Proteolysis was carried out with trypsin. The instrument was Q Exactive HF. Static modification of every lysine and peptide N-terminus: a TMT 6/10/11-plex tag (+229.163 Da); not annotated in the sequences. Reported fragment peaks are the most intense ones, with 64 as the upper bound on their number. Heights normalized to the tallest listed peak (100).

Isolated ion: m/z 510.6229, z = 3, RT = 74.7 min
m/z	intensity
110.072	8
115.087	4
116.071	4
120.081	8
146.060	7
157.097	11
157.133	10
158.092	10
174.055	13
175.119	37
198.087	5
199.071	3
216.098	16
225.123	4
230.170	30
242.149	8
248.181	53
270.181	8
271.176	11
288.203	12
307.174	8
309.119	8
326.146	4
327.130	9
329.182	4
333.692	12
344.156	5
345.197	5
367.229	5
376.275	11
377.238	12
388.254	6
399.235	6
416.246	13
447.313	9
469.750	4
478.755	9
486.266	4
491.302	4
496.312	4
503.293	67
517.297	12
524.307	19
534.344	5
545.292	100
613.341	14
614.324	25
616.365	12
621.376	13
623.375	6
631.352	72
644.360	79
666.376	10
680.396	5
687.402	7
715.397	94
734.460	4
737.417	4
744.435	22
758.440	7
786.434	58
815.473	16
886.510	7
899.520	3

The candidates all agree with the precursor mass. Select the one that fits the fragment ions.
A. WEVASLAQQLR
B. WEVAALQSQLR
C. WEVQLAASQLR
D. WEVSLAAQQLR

Pick B, WEVAALQSQLR. Matching the b and y ions to the spectrum gives 8 for A, 13 for B, 8 for C and 6 for D.

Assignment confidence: 99%
Interpreted peaks: b2 at 545.292, b4 at 715.397, b3 at 644.360, y5 at 631.352, y4 at 503.293, b5 at 786.434, y1 at 175.119, tag ion at 230.170, y5-17 at 614.324, y6 at 744.435, internal-QS at 216.098, y7 at 815.473, y5-18 at 613.341, b1 at 416.246, a3 at 616.365, y2 at 288.203, a2 at 517.297, y2-17 at 271.176, y1-17 at 158.092, y5-18^2 at 307.174, internal-LQ at 242.149, a5 at 758.440, a4 at 687.402, y8 at 886.510, y3-17 at 399.235, a1 at 388.254, internal-QS-18 at 198.087, internal-QSQ at 344.156, y4-17 at 486.266, internal-LQS at 329.182, internal-QSQ-18 at 326.146, b6 at 899.520